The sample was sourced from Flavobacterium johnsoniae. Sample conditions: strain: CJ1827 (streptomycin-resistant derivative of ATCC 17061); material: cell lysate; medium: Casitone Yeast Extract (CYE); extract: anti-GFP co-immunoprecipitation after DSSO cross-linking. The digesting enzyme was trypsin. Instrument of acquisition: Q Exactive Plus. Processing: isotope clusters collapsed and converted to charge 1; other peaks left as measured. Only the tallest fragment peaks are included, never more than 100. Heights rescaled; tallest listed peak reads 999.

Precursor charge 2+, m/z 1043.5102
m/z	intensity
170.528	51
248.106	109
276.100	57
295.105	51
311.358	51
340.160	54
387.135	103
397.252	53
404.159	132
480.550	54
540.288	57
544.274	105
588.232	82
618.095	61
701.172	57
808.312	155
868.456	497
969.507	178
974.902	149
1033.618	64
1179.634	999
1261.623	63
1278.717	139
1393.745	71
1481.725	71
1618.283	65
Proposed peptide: [Carbamidomethyl]-M[Oxidation]AQTTSDVPITPAGVYSFK
P(correct): 0.40
Assignments: 544.274 = y4+, 868.456 = y8+, 969.507 = y9+, 1179.634 = y11+, 1278.717 = y12+, 1393.745 = y13+, 276.100 = b2+, 404.159 = b3+, 808.312 = b7+, 340.160 = b3-CH4SO+, 387.135 = b3-NH3+, 248.106 = a2+